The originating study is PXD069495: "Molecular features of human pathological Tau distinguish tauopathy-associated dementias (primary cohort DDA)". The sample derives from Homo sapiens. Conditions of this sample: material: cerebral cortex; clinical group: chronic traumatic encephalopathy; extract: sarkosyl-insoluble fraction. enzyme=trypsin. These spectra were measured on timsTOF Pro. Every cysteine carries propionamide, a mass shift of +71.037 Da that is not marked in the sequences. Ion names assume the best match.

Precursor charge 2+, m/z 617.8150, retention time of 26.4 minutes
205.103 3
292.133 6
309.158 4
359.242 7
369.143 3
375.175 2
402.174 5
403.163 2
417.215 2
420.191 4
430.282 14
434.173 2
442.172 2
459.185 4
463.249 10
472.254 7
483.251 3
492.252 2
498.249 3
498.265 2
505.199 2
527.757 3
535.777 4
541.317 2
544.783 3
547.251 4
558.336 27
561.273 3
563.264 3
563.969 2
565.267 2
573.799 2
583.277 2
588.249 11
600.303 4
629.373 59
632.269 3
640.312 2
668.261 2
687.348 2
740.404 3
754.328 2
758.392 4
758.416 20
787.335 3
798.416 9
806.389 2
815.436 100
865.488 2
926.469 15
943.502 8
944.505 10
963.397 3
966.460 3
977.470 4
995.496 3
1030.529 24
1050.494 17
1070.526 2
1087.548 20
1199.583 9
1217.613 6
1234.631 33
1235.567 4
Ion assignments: 359.242: y3 | 430.282: y4 | 558.336: y5 | 629.373: y6 | 758.416: y7 | 815.436: y8 | 943.502: y9 | 472.254: y9^2+ | 1030.529: y10 | 1087.548: y11 | 292.133: b3 | 420.191: b4 | 541.317: y5-NH3 | 740.404: y7-H2O | 798.416: y8-NH3 | 926.469: y9-NH3 | 463.249: y9-H2O^2+ | 1070.526: y11-NH3 | 402.174: b4-H2O | 403.163: b4-NH3 | 588.249: b6-H2O | 787.335: b8-H2O
Peptide: FGSQGEAQAAIR
Conf.: 0.99
PTMs: none
Elemental formula: C52H83N17O18
Calculated mass: 1233.6102 Da
Error: +4.2 ppm
Bond coverage: 9 of 11
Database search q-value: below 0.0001